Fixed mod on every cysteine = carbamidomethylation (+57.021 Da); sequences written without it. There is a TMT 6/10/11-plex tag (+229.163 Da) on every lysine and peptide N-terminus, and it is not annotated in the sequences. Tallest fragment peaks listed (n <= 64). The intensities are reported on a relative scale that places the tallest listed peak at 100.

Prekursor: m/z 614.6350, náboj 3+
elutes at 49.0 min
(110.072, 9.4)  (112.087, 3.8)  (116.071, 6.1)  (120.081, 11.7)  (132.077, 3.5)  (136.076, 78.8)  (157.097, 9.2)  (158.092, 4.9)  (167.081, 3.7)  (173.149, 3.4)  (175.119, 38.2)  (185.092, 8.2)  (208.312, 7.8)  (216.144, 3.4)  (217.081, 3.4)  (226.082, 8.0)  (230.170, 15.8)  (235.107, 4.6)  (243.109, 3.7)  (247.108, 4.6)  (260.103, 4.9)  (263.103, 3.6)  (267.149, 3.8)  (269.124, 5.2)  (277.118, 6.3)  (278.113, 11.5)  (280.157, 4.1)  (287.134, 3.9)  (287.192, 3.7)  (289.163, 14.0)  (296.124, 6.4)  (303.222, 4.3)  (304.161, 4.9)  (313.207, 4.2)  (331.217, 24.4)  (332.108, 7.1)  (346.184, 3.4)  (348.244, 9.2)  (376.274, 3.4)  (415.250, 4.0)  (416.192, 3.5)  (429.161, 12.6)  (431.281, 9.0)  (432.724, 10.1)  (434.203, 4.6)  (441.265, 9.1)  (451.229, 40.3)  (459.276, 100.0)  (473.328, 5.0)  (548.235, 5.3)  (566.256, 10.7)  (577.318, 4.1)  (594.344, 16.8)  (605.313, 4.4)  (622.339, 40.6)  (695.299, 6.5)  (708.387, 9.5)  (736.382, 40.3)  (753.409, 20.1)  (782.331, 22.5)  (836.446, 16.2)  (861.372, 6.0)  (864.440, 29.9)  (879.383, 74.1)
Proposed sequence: TQYNQVPSEDFER - 99%
Modifications: only the fixed ones
Elemental formula: C77[13C]4H121N20[15N]O28
Monoisotopic mass: 1840.8794 Da
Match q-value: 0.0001
From protein: Coxsackievirus and adenovirus receptor (CXADR, P78310)
Position in protein: 316-328
Taxon: Homo sapiens
Precursor neutral mass: 1840.883 Da
Order taken from the database: none
Assignments: 459.276 is b2; 136.076 is imm. Y; 879.383 is y7; 622.339 is b3; 451.229 is y3; 736.382 is b4; 175.119 is y1; 864.440 is b5; 331.217 is b1; 782.331 is y6; 594.344 is a3; 836.446 is a5; 230.170 is cleaved tag; 429.161 is int(PSED); 120.081 is imm. F; 278.113 is int(YN); 566.256 is y4; 708.387 is a4; 157.097 is int(PS-CO); 441.265 is b2-H2O; 431.281 is a2; 185.092 is int(PS); 332.108 is int(SED); 695.299 is y5; 277.118 is int(FE); 861.372 is y7-H2O; 158.092 is y1-NH3; 304.161 is y2; 235.107 is int(DF-CO); 434.203 is y3-NH3; 605.313 is b3-NH3; 303.222 is a1; 287.134 is y2-NH3; 112.087 is imm. R-NH3; 167.081 is int(PS-H2O); 243.109 is int(NQ); 263.103 is int(DF); 217.081 is int(SE)

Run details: This sample is of Homo sapiens origin. The proteins underwent trypsin digestion. Instrument = Q Exactive HF; fragmentation = HCD.